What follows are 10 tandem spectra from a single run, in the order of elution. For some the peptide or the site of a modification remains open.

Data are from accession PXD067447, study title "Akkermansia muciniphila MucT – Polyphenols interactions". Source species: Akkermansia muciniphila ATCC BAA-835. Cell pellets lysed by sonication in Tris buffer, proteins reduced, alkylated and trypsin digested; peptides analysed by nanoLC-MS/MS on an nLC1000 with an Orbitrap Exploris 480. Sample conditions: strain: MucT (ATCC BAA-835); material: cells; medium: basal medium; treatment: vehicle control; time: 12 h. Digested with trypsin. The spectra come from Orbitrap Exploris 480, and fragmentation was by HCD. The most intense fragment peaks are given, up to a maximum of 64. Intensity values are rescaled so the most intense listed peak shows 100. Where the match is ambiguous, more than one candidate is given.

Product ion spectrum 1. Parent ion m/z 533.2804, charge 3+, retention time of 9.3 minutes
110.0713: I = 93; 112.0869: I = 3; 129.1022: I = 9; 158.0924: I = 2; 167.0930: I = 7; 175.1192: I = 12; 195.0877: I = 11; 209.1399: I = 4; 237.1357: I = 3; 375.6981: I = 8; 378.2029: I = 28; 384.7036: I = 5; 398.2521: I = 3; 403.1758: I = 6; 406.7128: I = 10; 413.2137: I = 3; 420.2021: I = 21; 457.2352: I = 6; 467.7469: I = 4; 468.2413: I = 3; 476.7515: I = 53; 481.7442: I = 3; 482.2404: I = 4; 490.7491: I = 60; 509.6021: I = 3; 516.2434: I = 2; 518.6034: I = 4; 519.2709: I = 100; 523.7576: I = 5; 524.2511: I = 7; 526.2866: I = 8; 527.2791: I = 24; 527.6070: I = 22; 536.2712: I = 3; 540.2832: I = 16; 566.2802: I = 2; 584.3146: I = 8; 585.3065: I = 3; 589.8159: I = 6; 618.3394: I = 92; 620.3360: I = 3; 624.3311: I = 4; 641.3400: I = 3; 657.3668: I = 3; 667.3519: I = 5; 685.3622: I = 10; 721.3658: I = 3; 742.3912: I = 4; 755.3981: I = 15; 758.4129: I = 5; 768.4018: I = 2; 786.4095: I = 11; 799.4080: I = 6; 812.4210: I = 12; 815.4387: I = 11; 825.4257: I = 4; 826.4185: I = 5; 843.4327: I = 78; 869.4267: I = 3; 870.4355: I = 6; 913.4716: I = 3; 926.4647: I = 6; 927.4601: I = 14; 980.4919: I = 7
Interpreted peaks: 110.0713 imm(H); 112.0869 imm(R-NH3); 158.0924 y1-NH3; 167.0930 internal-GH-CO; 175.1192 y1; 195.0877 internal-GH; 209.1399 internal-HV-CO; 237.1357 internal-HV; 378.2029 y6 2+; 384.7036 b7-H2O 2+; 398.2521 b3; 403.1758 y3-NH3; 406.7128 y7 2+; 413.2137 b8-H2O 2+; 420.2021 y3; 457.2352 y8 2+; 481.7442 b9-H2O 2+; 482.2404 b9-NH3 2+; 490.7491 b9 2+; 519.2709 y4; 527.2791 prec-H2O 3+; 527.6070 prec-NH3 3+; 536.2712 y10 2+; 540.2832 b10 2+; 584.3146 b5; 589.8159 b11 2+; 618.3394 y5; 657.3668 a6; 667.3519 b6-H2O; 685.3622 b6; 721.3658 y13 2+; 755.3981 y6; 758.4129 a7; 768.4018 b7-H2O; 786.4095 b7; 812.4210 y7; 815.4387 a8; 825.4257 b8-H2O; 843.4327 b8; 913.4716 y8; 980.4919 b9
Candidate: RLQEGTTGHVVC[Propionamide]AR, moderate
Observed mass: 1596.819 Da

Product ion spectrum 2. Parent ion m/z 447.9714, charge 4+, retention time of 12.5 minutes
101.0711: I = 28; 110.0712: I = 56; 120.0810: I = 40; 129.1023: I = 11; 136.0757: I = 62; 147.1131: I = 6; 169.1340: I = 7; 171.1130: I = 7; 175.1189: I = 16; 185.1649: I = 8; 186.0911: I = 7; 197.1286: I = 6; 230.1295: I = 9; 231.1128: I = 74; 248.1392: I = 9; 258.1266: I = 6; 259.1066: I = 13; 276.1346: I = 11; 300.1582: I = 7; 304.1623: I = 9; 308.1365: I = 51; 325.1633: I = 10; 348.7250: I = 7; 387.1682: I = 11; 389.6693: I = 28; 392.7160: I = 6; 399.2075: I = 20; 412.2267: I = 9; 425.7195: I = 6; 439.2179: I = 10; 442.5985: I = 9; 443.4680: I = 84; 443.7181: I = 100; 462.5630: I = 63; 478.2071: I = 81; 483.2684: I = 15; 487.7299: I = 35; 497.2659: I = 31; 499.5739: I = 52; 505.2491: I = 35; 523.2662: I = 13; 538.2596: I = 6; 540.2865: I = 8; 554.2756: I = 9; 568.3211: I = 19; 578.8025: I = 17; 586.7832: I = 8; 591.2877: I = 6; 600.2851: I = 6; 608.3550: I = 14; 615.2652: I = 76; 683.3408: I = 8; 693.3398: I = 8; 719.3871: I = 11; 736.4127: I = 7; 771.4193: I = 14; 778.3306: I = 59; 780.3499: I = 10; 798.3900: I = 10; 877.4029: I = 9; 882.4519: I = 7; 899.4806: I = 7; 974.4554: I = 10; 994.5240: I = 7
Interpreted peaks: 101.0711 a1; 110.0712 imm(H); 120.0810 imm(F); 136.0757 imm(Y); 169.1340 internal-PV-CO; 175.1189 y1; 197.1286 internal-PV; 248.1392 a2; 258.1266 b2-H2O; 259.1066 b2-NH3; 276.1346 b2; 300.1582 b5-H2O 2+; 304.1623 y2; 308.1365 y4 2+; 387.1682 b3-NH3; 389.6693 y5 2+; 399.2075 b7-H2O 2+; 443.4680 prec-H2O 4+; 443.7181 prec-NH3 4+; 462.5630 y11 3+; 478.2071 y3; 487.7299 y7 2+; 497.2659 b9-H2O 2+; 505.2491 y12 3+; 538.2596 y8 2+; 554.2756 y13 3+; 578.8025 b10-H2O 2+; 586.7832 y9 2+; 600.2851 b5-NH3; 615.2652 y4; 693.3398 y11 2+; 778.3306 y5; 798.3900 b7-NH3; 877.4029 y6; 974.4554 y7; 994.5240 b9-NH3
Candidate: QFQGRPTPVYHC[Propionamide]ER, high
Calculated monoisotopic mass: 1787.8526 Da
Organism: Akkermansia muciniphila
Observed mass: 1787.856 Da
Residues the ladder does not order: G4-R5

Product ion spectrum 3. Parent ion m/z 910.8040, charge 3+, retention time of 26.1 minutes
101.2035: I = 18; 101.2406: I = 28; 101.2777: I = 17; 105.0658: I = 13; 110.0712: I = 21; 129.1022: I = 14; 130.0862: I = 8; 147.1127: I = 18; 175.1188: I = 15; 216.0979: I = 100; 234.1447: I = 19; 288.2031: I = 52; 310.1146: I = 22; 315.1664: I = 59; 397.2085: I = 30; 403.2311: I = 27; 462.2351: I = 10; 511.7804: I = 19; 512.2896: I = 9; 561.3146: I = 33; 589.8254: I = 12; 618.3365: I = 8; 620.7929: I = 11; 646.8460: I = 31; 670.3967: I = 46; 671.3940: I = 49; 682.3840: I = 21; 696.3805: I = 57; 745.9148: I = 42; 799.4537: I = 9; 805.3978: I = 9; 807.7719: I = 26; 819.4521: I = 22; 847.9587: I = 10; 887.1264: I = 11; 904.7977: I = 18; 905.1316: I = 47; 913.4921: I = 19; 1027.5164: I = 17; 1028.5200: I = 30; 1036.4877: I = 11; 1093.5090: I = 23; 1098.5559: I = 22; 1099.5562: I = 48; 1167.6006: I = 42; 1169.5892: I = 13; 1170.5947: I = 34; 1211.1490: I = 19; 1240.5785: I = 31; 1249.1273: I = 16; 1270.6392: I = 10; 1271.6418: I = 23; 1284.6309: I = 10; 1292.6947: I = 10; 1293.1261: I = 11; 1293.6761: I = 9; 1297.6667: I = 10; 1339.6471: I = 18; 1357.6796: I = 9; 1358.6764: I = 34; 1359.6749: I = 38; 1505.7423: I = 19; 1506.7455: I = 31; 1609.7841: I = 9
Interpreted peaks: 110.0712 imm(H); 129.1022 y1-H2O; 130.0862 y1-NH3; 147.1127 y1; 234.1447 y2; 310.1146 b3; 397.2085 y3; 403.2311 internal-GVVF; 511.7804 b9 2+; 561.3146 b10 2+; 589.8254 b11 2+; 618.3365 b12 2+; 620.7929 y10 2+; 646.8460 b13 2+; 696.3805 b14 2+; 745.9148 b15 2+; 805.3978 y15 2+; 807.7719 y22 3+; 819.4521 b16 2+; 847.9587 b17 2+; 904.7977 prec-H2O 3+; 905.1316 prec-NH3 3+; 1036.4877 y8; 1093.5090 y9; 1167.6006 b22 2+; 1211.1490 y22 2+; 1240.5785 y10; 1249.1273 b23 2+; 1292.6947 b13; 1339.6471 y11; 1609.7841 y15
Candidate: HGDKRAPIFVGGGVVFGPRPC[Propionamide]DYSK, moderate
Observed mass: 2729.390 Da

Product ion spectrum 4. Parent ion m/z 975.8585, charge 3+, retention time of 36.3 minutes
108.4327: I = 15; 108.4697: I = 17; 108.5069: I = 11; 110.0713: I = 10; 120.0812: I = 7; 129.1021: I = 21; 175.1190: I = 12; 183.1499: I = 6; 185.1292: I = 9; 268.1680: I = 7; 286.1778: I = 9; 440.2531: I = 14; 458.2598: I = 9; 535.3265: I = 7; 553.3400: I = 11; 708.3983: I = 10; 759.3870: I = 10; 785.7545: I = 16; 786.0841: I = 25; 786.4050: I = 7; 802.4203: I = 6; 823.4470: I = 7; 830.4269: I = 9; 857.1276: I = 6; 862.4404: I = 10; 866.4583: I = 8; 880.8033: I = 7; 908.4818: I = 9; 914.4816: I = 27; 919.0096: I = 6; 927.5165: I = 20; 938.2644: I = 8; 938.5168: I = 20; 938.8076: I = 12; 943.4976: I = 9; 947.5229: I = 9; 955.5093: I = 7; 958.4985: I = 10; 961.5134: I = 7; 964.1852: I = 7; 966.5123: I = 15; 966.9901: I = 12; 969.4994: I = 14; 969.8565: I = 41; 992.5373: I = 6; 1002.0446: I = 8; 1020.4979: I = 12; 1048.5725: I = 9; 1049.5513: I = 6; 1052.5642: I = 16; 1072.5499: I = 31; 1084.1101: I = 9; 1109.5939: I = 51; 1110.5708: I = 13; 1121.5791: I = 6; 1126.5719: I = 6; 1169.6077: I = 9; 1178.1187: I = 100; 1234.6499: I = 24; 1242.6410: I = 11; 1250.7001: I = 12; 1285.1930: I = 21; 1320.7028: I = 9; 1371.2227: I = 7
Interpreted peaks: 110.0713 imm(H); 120.0812 imm(F); 175.1190 y1; 185.1292 b2; 268.1680 b3-H2O; 286.1778 b3; 440.2531 b5-H2O; 458.2598 b5; 553.3400 b6-H2O; 708.3983 b7; 759.3870 y6; 802.4203 y13 2+; 830.4269 y7; 866.4583 y14 2+; 880.8033 y23 3+; 914.4816 y24 3+; 919.0096 b17-NH3 2+; 927.5165 b17 2+; 943.4976 y8; 969.8565 prec-H2O 3+; 1002.0446 y17 2+; 1048.5725 b19 2+; 1052.5642 y18 2+; 1072.5499 y9; 1084.1101 b20 2+; 1109.5939 y19 2+; 1169.6077 y20-NH3 2+; 1178.1187 y20 2+; 1234.6499 y21 2+; 1285.1930 y22 2+; 1320.7028 y23 2+; 1371.2227 y24 2+
Candidate: LATATIHNTTAVKRLFDEIAPLC[Propionamide]AER, moderate
Observed mass: 2924.554 Da

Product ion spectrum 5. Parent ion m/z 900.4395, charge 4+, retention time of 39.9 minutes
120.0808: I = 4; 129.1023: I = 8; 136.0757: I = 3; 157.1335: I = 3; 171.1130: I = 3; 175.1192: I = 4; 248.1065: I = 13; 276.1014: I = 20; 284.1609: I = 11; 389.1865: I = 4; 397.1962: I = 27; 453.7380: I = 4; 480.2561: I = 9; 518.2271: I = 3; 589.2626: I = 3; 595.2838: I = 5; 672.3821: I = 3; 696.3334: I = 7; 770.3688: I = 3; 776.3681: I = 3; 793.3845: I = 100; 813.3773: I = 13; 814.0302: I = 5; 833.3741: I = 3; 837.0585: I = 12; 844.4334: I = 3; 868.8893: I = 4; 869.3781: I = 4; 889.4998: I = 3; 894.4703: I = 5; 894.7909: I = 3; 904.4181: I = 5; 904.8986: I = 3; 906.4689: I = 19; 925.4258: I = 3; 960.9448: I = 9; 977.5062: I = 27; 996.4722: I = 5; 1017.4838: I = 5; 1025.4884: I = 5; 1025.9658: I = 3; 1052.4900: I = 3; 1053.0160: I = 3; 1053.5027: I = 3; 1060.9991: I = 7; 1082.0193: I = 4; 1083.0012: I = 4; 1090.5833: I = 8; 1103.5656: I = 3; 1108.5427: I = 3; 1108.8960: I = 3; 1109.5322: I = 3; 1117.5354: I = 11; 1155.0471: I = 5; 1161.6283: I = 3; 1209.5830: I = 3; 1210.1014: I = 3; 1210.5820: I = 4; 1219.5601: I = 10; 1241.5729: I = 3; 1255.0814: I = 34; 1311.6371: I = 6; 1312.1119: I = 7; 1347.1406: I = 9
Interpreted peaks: 120.0808 imm(F); 175.1192 y1; 248.1065 a2; 276.1014 b2; 389.1865 b3; 397.1962 y7 2+; 453.7380 y8 2+; 480.2561 y4; 518.2271 b4; 589.2626 b5; 595.2838 y5; 696.3334 y6; 770.3688 b22 3+; 793.3845 y7; 813.3773 b23 3+; 837.0585 b24 3+; 844.4334 b8; 906.4689 y8; 977.5062 y9; 1090.5833 y10; 1108.5427 y32 3+; 1155.0471 b22 2+; 1161.6283 y11; 1219.5601 b23 2+; 1255.0814 b24 2+; 1347.1406 b26 2+
Candidate: TC[Propionamide]IEALAAACGHTQSLHTNSLDEAIALPTDFSAR, low
Observed mass: 3597.729 Da

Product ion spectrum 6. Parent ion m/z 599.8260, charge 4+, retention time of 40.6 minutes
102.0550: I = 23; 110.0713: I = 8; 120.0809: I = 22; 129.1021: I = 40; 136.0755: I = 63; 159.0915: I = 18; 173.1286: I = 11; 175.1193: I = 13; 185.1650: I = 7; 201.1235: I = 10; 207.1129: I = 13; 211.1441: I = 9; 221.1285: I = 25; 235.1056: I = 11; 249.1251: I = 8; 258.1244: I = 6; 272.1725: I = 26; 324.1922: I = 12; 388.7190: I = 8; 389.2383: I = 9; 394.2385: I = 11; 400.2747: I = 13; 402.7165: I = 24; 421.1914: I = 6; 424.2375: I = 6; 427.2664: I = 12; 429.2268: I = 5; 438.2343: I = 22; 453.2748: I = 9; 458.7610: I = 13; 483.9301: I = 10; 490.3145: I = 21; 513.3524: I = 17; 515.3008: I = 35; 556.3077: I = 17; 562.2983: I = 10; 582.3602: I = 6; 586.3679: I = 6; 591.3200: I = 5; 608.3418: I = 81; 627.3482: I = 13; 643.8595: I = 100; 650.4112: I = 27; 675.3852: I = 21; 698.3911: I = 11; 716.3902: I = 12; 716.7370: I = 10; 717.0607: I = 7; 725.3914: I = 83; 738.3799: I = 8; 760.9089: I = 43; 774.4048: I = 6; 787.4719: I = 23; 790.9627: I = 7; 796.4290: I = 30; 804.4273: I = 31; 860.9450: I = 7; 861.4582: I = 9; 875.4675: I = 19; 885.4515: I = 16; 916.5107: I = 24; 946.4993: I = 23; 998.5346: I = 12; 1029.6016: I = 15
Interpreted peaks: 102.0550 imm(E); 110.0713 imm(H); 120.0809 imm(F); 136.0755 imm(Y); 159.0915 imm(W); 175.1193 y1; 221.1285 a2; 249.1251 b2; 258.1244 internal-AW; 272.1725 y2; 394.2385 y6 2+; 402.7165 b8 2+; 429.2268 b9-H2O 2+; 438.2343 b9 2+; 458.7610 y7 2+; 483.9301 y11 3+; 513.3524 y4; 515.3008 y8 2+; 562.2983 b6; 608.3418 y9 2+; 643.8595 y10 2+; 650.4112 y5; 675.3852 b7; 716.3902 y19 3+; 725.3914 y11 2+; 760.9089 y12 2+; 787.4719 y6; 796.4290 y13 2+; 804.4273 b8; 860.9450 y14 2+; 875.4675 b9; 916.5107 y7; 946.4993 b10; 1029.6016 y8
Candidate: TFKAGGLEAAYAWIEHHLKPR isolated at M+1, very high
Calculated monoisotopic mass: 2394.2597 Da
Organism: Akkermansia muciniphila
Observed mass: 2395.275 Da (M+1 peak)
Residues the ladder does not order: T1-F2, K3-G6, L18-K19

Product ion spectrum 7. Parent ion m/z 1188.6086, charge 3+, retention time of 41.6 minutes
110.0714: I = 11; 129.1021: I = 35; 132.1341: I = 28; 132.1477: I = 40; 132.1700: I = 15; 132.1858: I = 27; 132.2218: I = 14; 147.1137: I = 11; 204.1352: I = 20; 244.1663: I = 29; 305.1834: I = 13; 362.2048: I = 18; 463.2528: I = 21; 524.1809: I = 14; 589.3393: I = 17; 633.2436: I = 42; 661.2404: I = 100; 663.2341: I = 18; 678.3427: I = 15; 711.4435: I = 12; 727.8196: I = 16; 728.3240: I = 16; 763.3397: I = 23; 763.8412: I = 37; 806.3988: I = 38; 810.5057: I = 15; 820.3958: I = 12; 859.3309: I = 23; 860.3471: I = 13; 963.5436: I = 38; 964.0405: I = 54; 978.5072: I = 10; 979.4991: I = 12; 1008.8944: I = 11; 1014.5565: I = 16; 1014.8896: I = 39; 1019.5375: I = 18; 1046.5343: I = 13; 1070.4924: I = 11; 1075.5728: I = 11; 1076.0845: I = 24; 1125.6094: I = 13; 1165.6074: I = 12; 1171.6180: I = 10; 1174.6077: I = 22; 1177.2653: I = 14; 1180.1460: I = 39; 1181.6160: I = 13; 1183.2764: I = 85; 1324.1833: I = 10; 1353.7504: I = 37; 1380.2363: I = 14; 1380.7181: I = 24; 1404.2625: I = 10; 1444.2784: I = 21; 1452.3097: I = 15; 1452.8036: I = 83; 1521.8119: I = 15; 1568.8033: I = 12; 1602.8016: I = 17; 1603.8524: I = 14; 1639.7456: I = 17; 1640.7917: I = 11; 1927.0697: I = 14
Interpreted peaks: 110.0714 imm(H); 129.1021 y1-H2O; 147.1137 y1; 204.1352 y2; 305.1834 y3; 362.2048 y4; 463.2528 y5; 524.1809 b4; 633.2436 a5; 661.2404 b5; 678.3427 y7; 727.8196 b12 2+; 728.3240 b12 2+ iso1; 763.3397 b13 2+; 763.8412 b13 2+ iso1; 806.3988 y9; 859.3309 b7; 963.5436 y19 2+; 964.0405 y19 2+ iso1; 1014.5565 y11-H2O; 1452.3097 y28 2+
Candidate: C[Propionamide]GYEHPTPIQEQAIPIILEGRDLIGASQTGTGK, very low; alternatively C[Propionamide]GYEHPTPIQEQAIPLILEGRDLIGASQTGTGK, very low
Observed mass: 3562.804 Da

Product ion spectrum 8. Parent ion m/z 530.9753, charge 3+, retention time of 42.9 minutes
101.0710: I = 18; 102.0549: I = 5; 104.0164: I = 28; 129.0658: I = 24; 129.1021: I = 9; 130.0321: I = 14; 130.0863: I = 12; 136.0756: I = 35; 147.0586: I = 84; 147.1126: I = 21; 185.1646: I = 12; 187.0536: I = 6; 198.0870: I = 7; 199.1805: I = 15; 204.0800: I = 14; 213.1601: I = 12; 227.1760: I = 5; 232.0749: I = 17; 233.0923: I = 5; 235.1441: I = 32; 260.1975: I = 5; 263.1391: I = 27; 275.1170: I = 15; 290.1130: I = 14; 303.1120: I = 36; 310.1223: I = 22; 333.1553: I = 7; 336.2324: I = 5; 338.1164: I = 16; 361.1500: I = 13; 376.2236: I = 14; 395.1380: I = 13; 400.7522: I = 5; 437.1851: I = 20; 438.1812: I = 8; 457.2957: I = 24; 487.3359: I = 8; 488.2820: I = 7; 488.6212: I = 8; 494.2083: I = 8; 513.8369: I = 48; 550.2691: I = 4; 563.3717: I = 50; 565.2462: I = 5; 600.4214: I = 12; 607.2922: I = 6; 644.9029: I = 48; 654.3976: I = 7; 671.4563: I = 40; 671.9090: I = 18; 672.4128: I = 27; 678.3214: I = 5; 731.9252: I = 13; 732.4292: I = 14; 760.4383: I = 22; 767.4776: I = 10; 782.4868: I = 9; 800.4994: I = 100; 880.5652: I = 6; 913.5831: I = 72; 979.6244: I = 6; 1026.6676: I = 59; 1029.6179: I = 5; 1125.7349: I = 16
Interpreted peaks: 101.0710 a2; 102.0549 imm(E); 129.0658 b2; 129.1021 y1-H2O; 130.0863 y1-NH3; 136.0756 imm(Y); 147.1126 y1; 185.1646 internal-VL-CO; 199.1805 internal-LI-CO; 204.0800 internal-GC[Propionamide]-CO; 213.1601 internal-VL; 227.1760 internal-LI; 232.0749 internal-GC[Propionamide]; 235.1441 internal-YV-CO; 260.1975 y2; 263.1391 internal-YV; 275.1170 a3; 303.1120 b3; 310.1223 internal-C[Propionamide]Y-CO; 336.2324 y6 2+; 338.1164 internal-C[Propionamide]Y; 376.2236 internal-YVL; 395.1380 internal-GC[Propionamide]Y; 400.7522 y7 2+; 437.1851 internal-C[Propionamide]YV; 457.2957 y8 2+; 487.3359 y4; 494.2083 internal-GC[Propionamide]YV; 513.8369 y9 2+; 550.2691 internal-C[Propionamide]YVL; 563.3717 y10 2+; 565.2462 b5; 600.4214 y5; 644.9029 y11 2+; 671.4563 y6; 678.3214 b6; 731.9252 y12 2+; 732.4292 y12 2+ iso1; 760.4383 y13 2+; 782.4868 y7-H2O; 800.4994 y7; 913.5831 y8; 1026.6676 y9; 1125.7349 y10
Candidate: AGC[Propionamide]YVLIEALRAIK, high
Calculated monoisotopic mass: 1589.8963 Da
Organism: Akkermansia muciniphila
Observed mass: 1589.904 Da
Residues the ladder does not order: R11-A12

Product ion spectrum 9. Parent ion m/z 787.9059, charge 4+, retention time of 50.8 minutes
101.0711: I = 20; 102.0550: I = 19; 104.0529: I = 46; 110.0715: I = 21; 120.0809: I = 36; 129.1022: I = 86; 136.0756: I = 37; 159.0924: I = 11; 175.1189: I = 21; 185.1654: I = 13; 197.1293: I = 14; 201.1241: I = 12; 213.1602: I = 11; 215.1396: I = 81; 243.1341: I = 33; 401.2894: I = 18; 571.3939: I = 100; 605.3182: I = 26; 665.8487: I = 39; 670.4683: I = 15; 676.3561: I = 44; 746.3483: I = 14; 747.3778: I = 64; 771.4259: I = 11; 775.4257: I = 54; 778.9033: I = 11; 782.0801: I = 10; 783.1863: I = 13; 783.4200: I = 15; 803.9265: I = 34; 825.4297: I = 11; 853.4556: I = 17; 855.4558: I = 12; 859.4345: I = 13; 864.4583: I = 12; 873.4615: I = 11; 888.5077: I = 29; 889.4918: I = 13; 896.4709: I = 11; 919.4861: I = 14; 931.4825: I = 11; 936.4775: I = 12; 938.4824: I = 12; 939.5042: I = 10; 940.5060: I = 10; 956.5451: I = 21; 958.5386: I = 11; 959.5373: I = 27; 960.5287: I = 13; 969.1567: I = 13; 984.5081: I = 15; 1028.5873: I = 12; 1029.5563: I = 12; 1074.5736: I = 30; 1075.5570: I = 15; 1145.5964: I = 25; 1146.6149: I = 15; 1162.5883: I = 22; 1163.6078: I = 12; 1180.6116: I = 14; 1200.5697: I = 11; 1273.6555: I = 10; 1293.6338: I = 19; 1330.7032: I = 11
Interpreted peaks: 101.0711 imm(Q); 102.0550 a1; 104.0529 imm(M); 110.0715 imm(H); 120.0809 imm(F); 136.0756 imm(Y); 175.1189 y1; 185.1654 internal-IV-CO; 197.1293 internal-PV; 213.1602 internal-IV; 215.1396 a2; 243.1341 b2; 605.3182 y5; 665.8487 y13 2+; 676.3561 y6; 747.3778 y14 2+; 775.4257 y7; 803.9265 y15 2+; 853.4556 y16 2+; 888.5077 y8; 959.5373 y9; 969.1567 y27 3+; 1074.5736 y10; 1162.5883 b11-H2O; 1293.6338 b12-H2O
Candidate: EIVSEPVHFAAMMVLYGQADAIVAGNMKR isolated at M+1, very high
Calculated monoisotopic mass: 3146.5715 Da
Organism: Akkermansia muciniphila
Observed mass: 3147.594 Da (M+1 peak)
Residues the ladder does not order: E1-I2, V3-M13, G17-A19, G25-K28

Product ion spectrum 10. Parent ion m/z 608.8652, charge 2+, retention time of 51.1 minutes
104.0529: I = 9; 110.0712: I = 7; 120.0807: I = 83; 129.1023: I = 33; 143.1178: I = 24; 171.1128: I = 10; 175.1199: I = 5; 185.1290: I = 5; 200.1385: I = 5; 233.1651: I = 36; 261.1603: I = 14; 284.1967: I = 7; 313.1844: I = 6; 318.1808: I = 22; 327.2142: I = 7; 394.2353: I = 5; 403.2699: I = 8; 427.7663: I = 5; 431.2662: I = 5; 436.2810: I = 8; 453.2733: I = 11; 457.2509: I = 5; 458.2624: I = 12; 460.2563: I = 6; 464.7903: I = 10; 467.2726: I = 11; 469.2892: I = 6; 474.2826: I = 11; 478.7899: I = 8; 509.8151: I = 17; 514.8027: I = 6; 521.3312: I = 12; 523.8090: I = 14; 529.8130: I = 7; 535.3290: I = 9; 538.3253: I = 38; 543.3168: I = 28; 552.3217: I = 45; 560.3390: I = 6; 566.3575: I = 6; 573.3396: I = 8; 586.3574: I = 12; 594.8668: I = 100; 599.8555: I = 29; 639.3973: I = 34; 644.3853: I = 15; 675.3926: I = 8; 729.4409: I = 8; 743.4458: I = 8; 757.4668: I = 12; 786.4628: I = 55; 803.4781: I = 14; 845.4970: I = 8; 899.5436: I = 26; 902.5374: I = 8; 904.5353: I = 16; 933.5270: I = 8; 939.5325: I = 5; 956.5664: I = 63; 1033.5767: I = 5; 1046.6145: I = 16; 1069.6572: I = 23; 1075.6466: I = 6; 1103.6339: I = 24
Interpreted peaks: 120.0807 imm(F); 129.1023 y1-H2O; 143.1178 internal-LG-CO; 171.1128 internal-LG; 233.1651 a2; 261.1603 b2; 284.1967 internal-LGL; 313.1844 y3; 318.1808 b3; 327.2142 internal-GIR; 403.2699 a4; 431.2662 b4; 469.2892 y4; 474.2826 internal-FGIR; 478.7899 y9 2+; 535.3290 y10 2+; 599.8555 prec-H2O 2+; 639.3973 y6; 786.4628 y7; 899.5436 y8; 904.5353 b8; 939.5325 y9-NH3; 956.5664 y9; 1069.6572 y10
Candidate: FLGLFGIRPS[Dehydrated]K, moderate
Observed mass: 1215.716 Da